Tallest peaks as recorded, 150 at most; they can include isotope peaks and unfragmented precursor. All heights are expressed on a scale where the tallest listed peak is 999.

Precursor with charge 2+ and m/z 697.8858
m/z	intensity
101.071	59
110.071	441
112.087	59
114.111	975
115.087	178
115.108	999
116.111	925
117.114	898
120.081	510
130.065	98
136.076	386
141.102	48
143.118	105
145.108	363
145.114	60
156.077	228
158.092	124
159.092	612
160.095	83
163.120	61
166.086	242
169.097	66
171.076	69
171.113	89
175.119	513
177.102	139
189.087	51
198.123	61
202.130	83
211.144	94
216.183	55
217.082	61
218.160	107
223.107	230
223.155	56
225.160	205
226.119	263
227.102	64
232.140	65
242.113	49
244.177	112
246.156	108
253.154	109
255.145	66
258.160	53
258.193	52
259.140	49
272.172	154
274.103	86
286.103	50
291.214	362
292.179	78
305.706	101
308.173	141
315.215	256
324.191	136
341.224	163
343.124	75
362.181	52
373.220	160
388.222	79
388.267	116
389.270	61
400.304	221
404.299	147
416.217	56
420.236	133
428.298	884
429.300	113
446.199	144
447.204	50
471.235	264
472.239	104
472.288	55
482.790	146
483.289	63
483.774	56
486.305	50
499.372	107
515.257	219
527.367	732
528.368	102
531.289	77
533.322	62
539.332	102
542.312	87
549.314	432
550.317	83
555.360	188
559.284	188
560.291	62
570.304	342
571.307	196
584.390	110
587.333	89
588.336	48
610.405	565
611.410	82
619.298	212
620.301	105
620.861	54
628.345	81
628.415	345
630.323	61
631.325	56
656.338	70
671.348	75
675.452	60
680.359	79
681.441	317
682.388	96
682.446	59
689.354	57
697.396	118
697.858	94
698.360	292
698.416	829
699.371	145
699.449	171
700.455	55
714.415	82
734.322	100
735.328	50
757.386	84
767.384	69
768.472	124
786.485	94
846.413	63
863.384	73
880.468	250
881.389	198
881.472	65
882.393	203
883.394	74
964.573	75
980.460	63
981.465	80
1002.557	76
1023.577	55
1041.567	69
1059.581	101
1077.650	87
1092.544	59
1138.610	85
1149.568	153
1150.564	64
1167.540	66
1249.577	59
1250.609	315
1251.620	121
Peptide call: (+144.10)-VALVTASTDGIGF
Reliability: 99%
Competing matches: none
PTMs: an iTRAQ 4-plex tag on the N-terminus
Theoretical neutral mass: 1393.7575 Da
Intensity explained: 38%
Backbone bonds with an ion: 10 of 12
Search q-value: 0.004
Protein match: Dehydrogenase/reductase SDR family member 4 (Dhrs4, Q99LB2)
Location: 35-47
Residues the ladder does not order: A6-S7, T8-D9
Fragment assignments: y1 (166.086); y2 (223.107); b1 (244.177); b2 (315.215); b3 (428.298); b4 (527.367); b5 (628.415); b7 (786.485); b9 (1002.557); b10 (1059.581); b5-18 (610.405); b6-18 (681.441); b7-18 (768.472); b10-18 (1041.567); a1 (216.183); a3 (400.304); a4 (499.372); int(TDG) (274.103); imm(F) (120.081); whole tag (145.108); tag reporter (114.111); tag reporter (115.108); tag reporter (116.111); tag reporter (117.114); b3 isotope (429.300); b4 isotope (528.368); b5-18 isotope (611.410); b6-18 isotope (682.446)

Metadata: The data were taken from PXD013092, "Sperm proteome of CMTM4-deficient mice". Derived from Mus musculus. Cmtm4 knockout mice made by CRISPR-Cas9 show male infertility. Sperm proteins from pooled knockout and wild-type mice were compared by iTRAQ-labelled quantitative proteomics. The sample: material: sperm; itraq mix: Cmtm4 knockout and wild type. Cleavage enzyme: trypsin. Acquisition instrument: Q Exactive.